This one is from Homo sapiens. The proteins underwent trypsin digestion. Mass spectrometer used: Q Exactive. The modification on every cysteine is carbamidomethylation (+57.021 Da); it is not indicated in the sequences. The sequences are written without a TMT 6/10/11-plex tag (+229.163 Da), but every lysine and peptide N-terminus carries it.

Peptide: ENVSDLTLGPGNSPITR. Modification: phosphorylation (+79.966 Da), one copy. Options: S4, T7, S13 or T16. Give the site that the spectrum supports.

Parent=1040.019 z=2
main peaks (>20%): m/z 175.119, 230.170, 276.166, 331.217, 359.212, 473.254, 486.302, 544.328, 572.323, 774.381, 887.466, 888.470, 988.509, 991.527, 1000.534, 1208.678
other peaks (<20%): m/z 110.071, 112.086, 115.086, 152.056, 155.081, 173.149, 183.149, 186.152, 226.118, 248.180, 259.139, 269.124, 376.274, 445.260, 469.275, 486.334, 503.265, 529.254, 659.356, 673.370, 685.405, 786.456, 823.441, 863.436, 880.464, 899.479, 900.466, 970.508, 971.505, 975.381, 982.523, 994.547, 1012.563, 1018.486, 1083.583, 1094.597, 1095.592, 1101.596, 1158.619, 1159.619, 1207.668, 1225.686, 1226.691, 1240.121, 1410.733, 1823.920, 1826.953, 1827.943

The observation of y2 at 276.166 and y4 at 486.302 is consistent with S13 and inconsistent with T16. Compatible with b7 at 988.509, b8 at 1101.596 and b9 at 1158.619: S13. Not compatible: T7. Placement on S13 fits b5 at 774.381, b6 at 887.466 and b7 at 988.509; placement on S4 does not. S13 is the modified position, so the peptide reads ENVSDLTLGPGNS[+79.9663]PITR.

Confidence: 0.99
What each peak is: 774.381 -> b5, 230.170 -> tag ion, 486.302 -> y4, 175.119 -> y1, 473.254 -> b2, 359.212 -> b1, 572.323 -> b3, 544.328 -> a3, 988.509 -> b7, 331.217 -> a1, 888.470 -> b6 13C, 887.466 -> b6, 276.166 -> y2, 445.260 -> a2, 259.139 -> y2-NH3, 880.464 -> y9-H3PO4, 1101.596 -> b8, 659.356 -> b4, 469.275 -> y4-NH3, 823.441 -> y8-H3PO4, 1159.619 -> b9 13C, 112.086 -> imm. R-NH3, 971.505 -> b7-H2O 13C, 970.508 -> b7-H2O, 155.081 -> GP internal, 1095.592 -> y11-H3PO4 13C, 1083.583 -> b8-H2O, 1094.597 -> y11-H3PO4, 1158.619 -> b9, 1207.668 -> y12-H3PO4, 269.124 -> PGN internal